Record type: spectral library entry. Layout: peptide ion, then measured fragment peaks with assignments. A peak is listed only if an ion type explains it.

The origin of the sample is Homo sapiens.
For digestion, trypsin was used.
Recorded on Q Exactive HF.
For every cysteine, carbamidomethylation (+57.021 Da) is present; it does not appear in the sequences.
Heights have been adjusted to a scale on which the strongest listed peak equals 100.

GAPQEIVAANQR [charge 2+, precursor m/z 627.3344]
* 900.48	90.9 <y8>
* 771.45	60.3 <y7>
* 658.36	100.0 <y6>
* 563.30	38.6 <y10++>
* 559.29	80.2 <y5>
* 488.26	20.5 <y4>
* 355.16	49.3 <int. PQE>
* 226.12	64.4 <b3>
Confidence: very high